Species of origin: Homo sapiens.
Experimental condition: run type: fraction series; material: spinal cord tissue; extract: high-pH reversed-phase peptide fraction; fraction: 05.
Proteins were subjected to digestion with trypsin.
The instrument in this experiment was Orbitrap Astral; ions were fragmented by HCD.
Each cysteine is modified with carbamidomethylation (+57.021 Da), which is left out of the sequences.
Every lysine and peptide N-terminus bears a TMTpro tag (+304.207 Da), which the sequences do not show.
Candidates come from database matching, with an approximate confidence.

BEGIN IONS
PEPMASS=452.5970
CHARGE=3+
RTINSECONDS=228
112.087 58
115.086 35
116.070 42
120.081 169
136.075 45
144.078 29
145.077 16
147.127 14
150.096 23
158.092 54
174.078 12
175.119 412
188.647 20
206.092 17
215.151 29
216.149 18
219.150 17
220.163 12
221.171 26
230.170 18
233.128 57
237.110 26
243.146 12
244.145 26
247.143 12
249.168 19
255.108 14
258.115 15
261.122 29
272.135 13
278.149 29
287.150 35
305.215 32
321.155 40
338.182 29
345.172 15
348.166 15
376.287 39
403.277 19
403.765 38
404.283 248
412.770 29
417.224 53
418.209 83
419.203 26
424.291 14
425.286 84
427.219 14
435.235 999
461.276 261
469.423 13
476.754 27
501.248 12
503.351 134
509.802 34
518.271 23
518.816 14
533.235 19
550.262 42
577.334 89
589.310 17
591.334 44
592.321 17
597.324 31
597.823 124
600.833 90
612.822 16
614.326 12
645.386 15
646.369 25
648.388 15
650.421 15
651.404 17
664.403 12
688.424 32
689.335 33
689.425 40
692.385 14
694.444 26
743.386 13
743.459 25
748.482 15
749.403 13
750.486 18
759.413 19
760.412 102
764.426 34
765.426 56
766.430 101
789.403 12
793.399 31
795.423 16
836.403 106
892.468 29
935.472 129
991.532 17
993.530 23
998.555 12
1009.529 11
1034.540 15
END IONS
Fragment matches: 112.087 R-NH3 immonium, 120.081 F immonium, 136.075 Y immonium, 158.092 y1-NH3, 175.119 y1, 219.150 int VF-CO, 233.128 int PY-CO, 247.143 int VF, 261.122 int PY, 272.135 int RD, 305.215 whole tag, 321.155 y2-NH3, 338.182 y2, 345.172 y5-NH3(2+), 376.287 a1, 403.765 b4(2+), 404.283 b1, 417.224 y3-H2O, 418.209 y3-NH3, 419.203 int FRD, 427.219 y6(2+), 435.235 y3, 461.276 b5(2+), 476.754 y7(2+), 503.351 b2, 509.802 b6(2+), 518.271 int VFRD, 533.235 y4-NH3, 550.262 y4, 591.334 b7(2+), 650.421 b3, 689.335 y5-NH3, 836.403 y6-NH3, 935.472 y7-NH3
Peptide call: VVFRDPYR, probability 99%
Modifications: only the fixed ones | Chemical formula: C57[13C]7H99N15[15N]2O15 | Calculated monoisotopic mass: 1354.7682 Da | Precursor mass error: +0.7 ppm | Bond coverage: 7 of 7 | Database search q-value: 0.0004 | Protein's organism: Homo sapiens | Measured neutral mass: 1354.769 Da